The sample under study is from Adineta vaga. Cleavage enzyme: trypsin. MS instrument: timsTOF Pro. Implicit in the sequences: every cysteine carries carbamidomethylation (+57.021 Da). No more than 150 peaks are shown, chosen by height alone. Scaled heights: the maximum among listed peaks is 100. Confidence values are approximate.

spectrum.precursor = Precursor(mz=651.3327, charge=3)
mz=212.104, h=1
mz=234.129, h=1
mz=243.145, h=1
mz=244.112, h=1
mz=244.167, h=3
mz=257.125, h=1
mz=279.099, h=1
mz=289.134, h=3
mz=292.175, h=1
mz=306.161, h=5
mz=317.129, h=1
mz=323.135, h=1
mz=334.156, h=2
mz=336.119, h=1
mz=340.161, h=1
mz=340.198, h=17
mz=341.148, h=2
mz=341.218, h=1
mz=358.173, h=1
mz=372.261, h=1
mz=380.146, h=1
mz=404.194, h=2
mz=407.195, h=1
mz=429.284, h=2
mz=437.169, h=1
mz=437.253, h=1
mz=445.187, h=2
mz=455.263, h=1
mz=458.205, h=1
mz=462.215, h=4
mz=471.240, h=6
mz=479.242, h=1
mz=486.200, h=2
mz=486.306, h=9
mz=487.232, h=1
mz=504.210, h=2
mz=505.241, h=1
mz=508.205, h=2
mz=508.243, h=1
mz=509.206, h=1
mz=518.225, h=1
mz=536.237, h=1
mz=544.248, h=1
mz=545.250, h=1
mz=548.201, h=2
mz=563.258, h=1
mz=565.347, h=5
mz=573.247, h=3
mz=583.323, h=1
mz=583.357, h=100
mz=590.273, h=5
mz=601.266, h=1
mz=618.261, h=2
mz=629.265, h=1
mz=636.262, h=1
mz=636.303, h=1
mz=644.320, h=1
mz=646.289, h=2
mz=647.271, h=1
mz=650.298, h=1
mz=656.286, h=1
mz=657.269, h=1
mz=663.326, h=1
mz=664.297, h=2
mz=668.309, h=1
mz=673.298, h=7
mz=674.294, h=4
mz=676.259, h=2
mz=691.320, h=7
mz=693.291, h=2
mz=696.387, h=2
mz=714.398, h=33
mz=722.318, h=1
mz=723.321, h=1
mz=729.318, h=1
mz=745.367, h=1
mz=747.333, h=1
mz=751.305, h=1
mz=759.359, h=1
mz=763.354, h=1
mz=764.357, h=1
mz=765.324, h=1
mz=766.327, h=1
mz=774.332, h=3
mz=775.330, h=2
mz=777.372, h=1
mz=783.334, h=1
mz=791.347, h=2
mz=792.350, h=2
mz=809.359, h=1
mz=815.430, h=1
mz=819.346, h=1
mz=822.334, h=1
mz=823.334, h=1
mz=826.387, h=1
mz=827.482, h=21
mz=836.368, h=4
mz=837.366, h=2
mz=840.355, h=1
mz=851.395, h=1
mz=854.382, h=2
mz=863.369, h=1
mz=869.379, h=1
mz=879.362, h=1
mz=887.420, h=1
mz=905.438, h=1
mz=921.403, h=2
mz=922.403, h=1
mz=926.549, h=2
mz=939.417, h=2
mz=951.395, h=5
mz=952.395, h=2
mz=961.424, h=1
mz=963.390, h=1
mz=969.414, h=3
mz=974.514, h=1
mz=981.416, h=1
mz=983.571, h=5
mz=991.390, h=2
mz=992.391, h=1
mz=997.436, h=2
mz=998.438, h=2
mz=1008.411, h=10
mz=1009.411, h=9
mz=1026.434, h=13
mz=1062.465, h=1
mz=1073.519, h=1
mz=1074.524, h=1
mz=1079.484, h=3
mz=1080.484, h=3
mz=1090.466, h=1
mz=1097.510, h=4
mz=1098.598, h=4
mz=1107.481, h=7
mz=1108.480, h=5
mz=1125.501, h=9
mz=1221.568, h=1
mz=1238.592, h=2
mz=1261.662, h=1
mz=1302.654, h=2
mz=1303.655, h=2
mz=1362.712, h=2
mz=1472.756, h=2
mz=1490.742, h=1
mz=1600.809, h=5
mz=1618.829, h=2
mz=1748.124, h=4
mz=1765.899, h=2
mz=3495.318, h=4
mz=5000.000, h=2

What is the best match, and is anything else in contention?
WFQQTYDGVIMPGGKPK
Conf.: high
Other candidates: none found

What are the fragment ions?
m/z 212.104: int. PGG
m/z 243.145: int. GGK
m/z 244.167: y2
m/z 257.125: int. QQ
m/z 279.099: int. YD
m/z 306.161: a2
m/z 334.156: b2
m/z 336.119: int. YDG
m/z 340.161: int. QQT-H2O
m/z 340.198: int. PGGK
m/z 358.173: int. QQT
m/z 372.261: y3
m/z 380.146: int. TYD
m/z 404.194: int. FQQ
m/z 429.284: y4
m/z 437.169: int. TYDG
m/z 437.253: int. PGGKP
m/z 445.187: b3-NH3
m/z 455.263: y9-NH3++
m/z 462.215: b3
m/z 486.306: y5
m/z 505.241: int. FQQT
m/z 508.205: int. QTYD
m/z 509.206: int. QTYD iso1
m/z 573.247: b4-NH3
m/z 583.357: y6
m/z 590.273: b4
m/z 663.326: a5
m/z 691.320: b5
m/z 714.398: y7
m/z 826.387: a6
m/z 827.482: y8
m/z 836.368: b6-H2O
m/z 837.366: b6-H2O iso1
m/z 854.382: b6
m/z 926.549: y9
m/z 951.395: b7-H2O
m/z 952.395: b7-H2O iso1
m/z 969.414: b7
m/z 983.571: y10
m/z 998.438: a8
m/z 1026.434: b8
m/z 1097.510: a9
m/z 1098.598: y11
m/z 1107.481: b9-H2O
m/z 1108.480: b9-H2O iso1
m/z 1125.501: b9
m/z 1221.568: b10-NH3
m/z 1238.592: b10
m/z 1261.662: y12
m/z 1362.712: y13
m/z 1472.756: y14-H2O
m/z 1600.809: y15-H2O
m/z 1618.829: y15
m/z 1765.899: y16

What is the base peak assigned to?
m/z 583.357 corresponds to y6, i.e. the last 6 residues (PGGKPK), charge 1+.

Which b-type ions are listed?
b2, b3, b4, b5, b6, b7, b8, b9 and b10.

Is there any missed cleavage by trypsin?
Zero.

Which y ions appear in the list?
y2, y3, y4, y5, y6, y7, y8, y9, y10, y11, y12, y13, y15 and y16.